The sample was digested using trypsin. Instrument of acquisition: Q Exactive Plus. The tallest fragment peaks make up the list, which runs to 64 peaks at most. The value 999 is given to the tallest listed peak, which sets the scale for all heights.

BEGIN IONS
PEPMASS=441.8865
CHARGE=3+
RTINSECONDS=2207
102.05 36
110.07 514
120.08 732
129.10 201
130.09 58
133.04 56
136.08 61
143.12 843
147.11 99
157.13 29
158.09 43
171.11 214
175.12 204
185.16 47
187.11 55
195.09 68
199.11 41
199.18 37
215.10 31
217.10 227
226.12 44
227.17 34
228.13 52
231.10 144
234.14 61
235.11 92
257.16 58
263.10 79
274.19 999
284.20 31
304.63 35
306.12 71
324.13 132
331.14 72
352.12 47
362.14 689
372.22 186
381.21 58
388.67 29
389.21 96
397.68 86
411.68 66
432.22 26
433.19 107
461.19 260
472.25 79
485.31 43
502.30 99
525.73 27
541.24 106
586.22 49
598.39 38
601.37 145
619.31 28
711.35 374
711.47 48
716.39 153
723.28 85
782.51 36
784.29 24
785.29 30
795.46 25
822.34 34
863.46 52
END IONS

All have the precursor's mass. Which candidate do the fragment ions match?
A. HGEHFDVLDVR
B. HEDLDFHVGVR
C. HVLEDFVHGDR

Choice A, HGEHFDVLDVR.

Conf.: very strong
What each peak is: y1 at 175.12; y2 at 274.19; y3 at 389.21; y4 at 502.30; y5 at 601.37; y6 at 716.39; y7 at 863.46; b2 at 195.09; b3 at 324.13; b4 at 461.19; b4^2 at 231.10; b5^2 at 304.63; b6 at 723.28; b6^2 at 362.14; b7^2 at 411.68; b9^2 at 525.73; y1-NH3 at 158.09; y2-NH3 at 257.16; b3-H2O at 306.12; a4 at 433.19; int(DV-CO) at 187.11; int(DV) at 215.10; int(FD-CO) at 235.11; int(FD) at 263.10; E immonium at 102.05; H immonium at 110.07; F immonium at 120.08
Probably mixed in: VALLLPQK, 2+, precursor 441.29. Ions: y1 at 147.11; b2 at 171.11; b3 at 284.20; y3 at 372.22; y4 at 485.31; y5 at 598.39; y6 at 711.47; y7 at 782.51